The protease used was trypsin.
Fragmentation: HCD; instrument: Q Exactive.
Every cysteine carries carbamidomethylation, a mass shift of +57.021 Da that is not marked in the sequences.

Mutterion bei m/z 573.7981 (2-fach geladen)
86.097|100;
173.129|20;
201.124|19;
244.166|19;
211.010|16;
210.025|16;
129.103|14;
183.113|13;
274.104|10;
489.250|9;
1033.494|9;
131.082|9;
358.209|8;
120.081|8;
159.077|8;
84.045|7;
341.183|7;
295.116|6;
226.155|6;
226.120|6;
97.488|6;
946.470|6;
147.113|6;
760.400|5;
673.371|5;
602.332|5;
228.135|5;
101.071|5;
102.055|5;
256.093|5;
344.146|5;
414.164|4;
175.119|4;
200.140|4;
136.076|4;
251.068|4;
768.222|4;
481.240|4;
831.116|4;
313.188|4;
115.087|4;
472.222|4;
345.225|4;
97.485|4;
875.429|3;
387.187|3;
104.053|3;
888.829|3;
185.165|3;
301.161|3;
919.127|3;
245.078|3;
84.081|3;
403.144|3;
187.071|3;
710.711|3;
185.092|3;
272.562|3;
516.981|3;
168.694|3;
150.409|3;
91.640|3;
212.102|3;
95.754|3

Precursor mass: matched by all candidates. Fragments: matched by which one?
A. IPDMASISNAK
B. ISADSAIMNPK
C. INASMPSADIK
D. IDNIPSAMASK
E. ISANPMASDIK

B, peptide ISADSAIMNPK.

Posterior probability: 0.99
Peaks accounted for: K-NH3 immonium (84.081), L/I immonium (86.097), M immonium (104.053), y1-H2O (129.103), SA-CO internal (131.082), y1 (147.113), SA internal (159.077), a2 (173.129), b2-H2O (183.113), AD internal (187.071), b2 (201.124), NP internal (212.102), y2-H2O (226.155), y2 (244.166), SAD-H2O internal (256.093), SAD internal (274.104), y3-NH3 (341.183), y3 (358.209), b4 (387.187), y4-NH3 (472.222), y4 (489.250), y5 (602.332), y6 (673.371), y7 (760.400), y8 (875.429), y9 (946.470), y10 (1033.494)